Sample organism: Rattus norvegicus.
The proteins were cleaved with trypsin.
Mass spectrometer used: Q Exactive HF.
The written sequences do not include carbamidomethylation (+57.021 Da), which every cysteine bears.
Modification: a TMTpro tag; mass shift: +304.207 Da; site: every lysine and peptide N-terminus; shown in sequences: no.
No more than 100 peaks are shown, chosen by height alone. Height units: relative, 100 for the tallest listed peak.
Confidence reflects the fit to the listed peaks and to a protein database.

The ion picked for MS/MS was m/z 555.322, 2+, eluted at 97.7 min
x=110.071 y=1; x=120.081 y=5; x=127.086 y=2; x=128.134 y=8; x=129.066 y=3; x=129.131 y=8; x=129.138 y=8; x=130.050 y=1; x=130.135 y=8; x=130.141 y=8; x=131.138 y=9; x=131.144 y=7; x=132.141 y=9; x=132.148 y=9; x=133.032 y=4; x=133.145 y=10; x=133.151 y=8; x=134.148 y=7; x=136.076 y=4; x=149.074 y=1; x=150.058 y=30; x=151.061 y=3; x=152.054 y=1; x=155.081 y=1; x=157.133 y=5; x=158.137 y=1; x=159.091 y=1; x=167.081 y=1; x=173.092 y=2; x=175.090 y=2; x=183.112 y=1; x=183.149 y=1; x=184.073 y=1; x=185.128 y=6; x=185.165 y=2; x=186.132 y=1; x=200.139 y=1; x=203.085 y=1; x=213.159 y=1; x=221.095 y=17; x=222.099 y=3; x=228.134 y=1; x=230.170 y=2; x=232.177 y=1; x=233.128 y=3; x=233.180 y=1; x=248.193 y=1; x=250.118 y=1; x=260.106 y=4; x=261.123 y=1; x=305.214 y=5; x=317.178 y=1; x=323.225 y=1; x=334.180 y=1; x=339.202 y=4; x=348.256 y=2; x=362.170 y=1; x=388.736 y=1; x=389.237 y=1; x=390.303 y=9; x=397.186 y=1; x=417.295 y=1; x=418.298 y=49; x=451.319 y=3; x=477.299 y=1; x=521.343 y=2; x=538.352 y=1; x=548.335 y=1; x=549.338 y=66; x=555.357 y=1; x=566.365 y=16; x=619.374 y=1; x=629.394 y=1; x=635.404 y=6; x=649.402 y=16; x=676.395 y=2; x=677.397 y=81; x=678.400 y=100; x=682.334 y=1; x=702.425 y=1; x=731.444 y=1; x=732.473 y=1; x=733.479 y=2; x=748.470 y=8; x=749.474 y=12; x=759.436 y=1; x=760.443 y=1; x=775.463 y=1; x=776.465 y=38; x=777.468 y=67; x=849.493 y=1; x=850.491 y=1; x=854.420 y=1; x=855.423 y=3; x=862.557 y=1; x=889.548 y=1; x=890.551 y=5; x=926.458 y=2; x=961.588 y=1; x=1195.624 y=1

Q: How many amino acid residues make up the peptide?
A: The peptide has 7 residues.

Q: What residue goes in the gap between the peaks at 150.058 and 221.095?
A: gap=71.037; residue=alanine (A); residue mass=71.037

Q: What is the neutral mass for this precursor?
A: It comes to 1108.629 Da, via (m/z − 1.00728) × 2.

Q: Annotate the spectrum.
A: 150.058 = y1, 221.095 = y2, 334.180 = y3, 418.298 = b1, 549.338 = b2, 677.397 = b3, 776.465 = b4, 889.548 = b5, 203.085 = y2-H2O, 759.436 = b4-NH3, 390.303 = a1, 521.343 = a2, 649.402 = a3, 748.470 = a4, 157.133 = internal IA-CO, 185.128 = internal IA, 185.165 = internal VI-CO, 200.139 = internal QV-CO, 213.159 = internal VI, 228.134 = internal QV, 260.106 = internal MQ, 305.214 = cleaved tag, 128.134 = tag reporter, 129.131 = tag reporter, 129.138 = tag reporter, 130.135 = tag reporter, 130.141 = tag reporter, 131.138 = tag reporter, 131.144 = tag reporter, 132.141 = tag reporter, 132.148 = tag reporter, 133.145 = tag reporter, 133.151 = tag reporter, 134.148 = tag reporter, 151.061 = y1 M+1, 158.137 = internal IA-CO M+1, 186.132 = internal IA M+1, 222.099 = y2 M+1

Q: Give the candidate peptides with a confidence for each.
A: IMQVIAM
How sure: very strong

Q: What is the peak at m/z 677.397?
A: The signal at m/z 677.397 is annotated b3: the first 3 residues (IMQ), charge 1+.

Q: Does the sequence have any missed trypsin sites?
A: Count: 0.

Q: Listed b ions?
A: b1, b2, b3, b4 and b5.

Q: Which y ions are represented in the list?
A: y1, y2 and y3.